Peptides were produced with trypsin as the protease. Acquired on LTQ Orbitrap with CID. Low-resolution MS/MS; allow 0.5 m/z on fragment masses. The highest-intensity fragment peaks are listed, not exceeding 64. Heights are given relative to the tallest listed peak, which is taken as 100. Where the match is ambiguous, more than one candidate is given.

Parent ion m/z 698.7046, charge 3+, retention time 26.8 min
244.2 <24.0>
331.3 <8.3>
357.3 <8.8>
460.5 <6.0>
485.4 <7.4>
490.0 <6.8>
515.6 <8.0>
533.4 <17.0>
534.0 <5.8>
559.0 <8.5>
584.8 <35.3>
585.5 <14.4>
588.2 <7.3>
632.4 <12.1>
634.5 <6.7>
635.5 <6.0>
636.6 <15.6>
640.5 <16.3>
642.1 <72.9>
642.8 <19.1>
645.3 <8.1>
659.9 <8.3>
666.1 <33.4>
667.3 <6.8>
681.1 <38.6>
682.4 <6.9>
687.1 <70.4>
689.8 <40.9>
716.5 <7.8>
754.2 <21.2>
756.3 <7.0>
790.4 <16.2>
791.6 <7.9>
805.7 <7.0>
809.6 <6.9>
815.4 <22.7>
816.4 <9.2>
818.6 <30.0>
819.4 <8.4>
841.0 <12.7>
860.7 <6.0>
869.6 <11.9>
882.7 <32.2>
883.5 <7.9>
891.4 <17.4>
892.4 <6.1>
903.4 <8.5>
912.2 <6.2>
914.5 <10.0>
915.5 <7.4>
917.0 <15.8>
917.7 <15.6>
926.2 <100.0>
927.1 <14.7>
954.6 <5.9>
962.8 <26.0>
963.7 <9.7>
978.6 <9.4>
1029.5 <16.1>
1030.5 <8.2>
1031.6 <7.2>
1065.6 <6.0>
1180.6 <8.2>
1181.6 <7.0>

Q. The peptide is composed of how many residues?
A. It contains 20 residues.

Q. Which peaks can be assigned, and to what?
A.
* 244.2 = y2 +PK
* 357.3 = y3 +I
* 485.4 = y4 +K
* 632.4 = y5 +F
* 790.4 = y7 +SA
* 978.6 = y9 +ST
* 490.0 = y9^2+
* 1065.6 = y10 +S
* 533.4 = y10^2+
* 1180.6 = y11 +D
* 640.5 = y12^2+ +V
* 689.8 = y13^2+ +V
* 754.2 = y15^2+ +GA
* 818.6 = y16^2+ +E
* 882.7 = y17^2+ +K
* 962.8 = y18^2+ +C[+57.0215]
* 642.1 = y18^3+
* 666.1 = y19^3+ +A
* 331.3 = b3 +VAC[+57.0215]
* 588.2 = b5 +KE
* 645.3 = b6 +G
* 815.4 = b8 +AV
* 914.5 = b9 +V
* 1029.5 = b10 +D
* 559.0 = b11^2+ +S
* 869.6 = b17^2+
* 926.2 = b18^2+ +I
* 681.1 = y13-18^2+
* 809.6 = y16-18^2+
* 917.0 = b18-18^2+
* 791.6 = y7 13C
* 816.4 = b8 13C
* 915.5 = b9 13C
* 1030.5 = b10 13C
* 1181.6 = y11 13C

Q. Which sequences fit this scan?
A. VAC[+57.0215]KEGAVVDSSTSAFKIPK (almost certain)

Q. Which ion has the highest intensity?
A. The signal at m/z 926.2 corresponds to b18^2+, namely the first 18 residues (VACKEGAVVDSSTSAFKI), charge 2+.

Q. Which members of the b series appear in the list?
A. b3, b5, b6, b8, b9, b10, b11, b17 and b18.

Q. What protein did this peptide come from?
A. Phosphotransferase (Tb10.70.5800, Q38C41), residues 101 to 120; number of other genes with the same peptide: 1.

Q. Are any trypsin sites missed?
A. Missed after K4 and K17; count 2.